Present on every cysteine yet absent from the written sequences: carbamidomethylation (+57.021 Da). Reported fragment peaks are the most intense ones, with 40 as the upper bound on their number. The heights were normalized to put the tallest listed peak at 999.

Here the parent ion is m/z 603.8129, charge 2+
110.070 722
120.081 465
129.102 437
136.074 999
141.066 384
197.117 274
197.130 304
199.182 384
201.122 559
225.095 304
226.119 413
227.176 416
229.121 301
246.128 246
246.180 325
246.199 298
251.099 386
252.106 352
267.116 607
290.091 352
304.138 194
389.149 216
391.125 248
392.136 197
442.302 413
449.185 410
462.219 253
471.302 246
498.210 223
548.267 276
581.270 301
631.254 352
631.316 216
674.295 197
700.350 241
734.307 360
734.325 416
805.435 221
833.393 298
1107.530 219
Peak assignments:
246.180 y2
471.302 y4
631.316 y5
1107.530 y9
229.121 b2
833.393 b7
129.102 y1-18
201.122 a2
120.081 Imm-F
Matches:
* VESLFCPQVK (prob. 99%)
Mods: only the fixed ones
Chemical formula: C54H87N13O16S
Calculated monoisotopic mass: 1205.6114 Da
Bond coverage: 6 of 9
Neutral mass: 1205.611 Da
Order not shown by the fragments: S3-F5, V9-K10

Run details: The biological source of the sample is Mus musculus. Testis lysates immunoprecipitated with anti-GFP mAb magnetic beads; SDS elution, TCA precipitation, reduction/alkylation, trypsin digestion; nanoLC C18 90 min gradient on TripleTOF 5600, IDA mode. Conditions of this sample: material: testis; genotype: PRSS37-EGFP knock-in heterozygous; extract: anti-GFP immunoprecipitation. The peptides come from proteins digested with trypsin. Instrument | TripleTOF 5600.